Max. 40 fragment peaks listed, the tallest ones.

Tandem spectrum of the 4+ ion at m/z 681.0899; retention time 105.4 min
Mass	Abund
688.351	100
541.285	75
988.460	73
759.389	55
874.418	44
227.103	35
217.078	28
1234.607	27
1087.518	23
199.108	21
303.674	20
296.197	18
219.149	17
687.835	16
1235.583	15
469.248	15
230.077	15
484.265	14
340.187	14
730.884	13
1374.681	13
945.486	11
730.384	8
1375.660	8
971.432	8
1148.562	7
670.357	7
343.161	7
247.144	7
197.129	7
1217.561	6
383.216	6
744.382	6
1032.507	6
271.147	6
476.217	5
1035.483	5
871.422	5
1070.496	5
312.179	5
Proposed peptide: PELGKYWASLGDGIFVNDAFGTAHR
Confidence: 0.99
Competing matches: n/a
Modified residues: none
Formula: C125H181N33O36
Matched intensity: 81%
From protein: Phosphoglycerate kinase (pgk, Q8DVV2)
Position in protein: 133-157
Protein's organism: Streptococcus mutans
Specificity: one end was not made by the enzyme
Explained peaks:
199.108 a2
219.149 int(FV-28)
227.103 b2
230.077 int(ND)
247.144 int(FV)
271.147 y5^2+
312.179 y2
340.187 b3
343.161 int(LGDG)
383.216 y3
476.217 int(FVND)
484.265 y4
541.285 y5
670.357 b6-18
687.835 b13^2+
688.351 y6
744.382 b14^2+
759.389 y7
874.418 y8
945.486 b8
971.432 y9-17
988.460 y9
1032.507 b9
1070.496 y10-17
1087.518 y10
1217.561 y11-17
1234.607 y11
1374.681 b13

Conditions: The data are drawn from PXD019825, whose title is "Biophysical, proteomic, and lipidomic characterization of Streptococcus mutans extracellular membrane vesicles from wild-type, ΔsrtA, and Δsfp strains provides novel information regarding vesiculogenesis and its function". Biological source: Streptococcus mutans serotype C. Proteolysis: trypsin. Analysis was carried out on Q Exactive HF.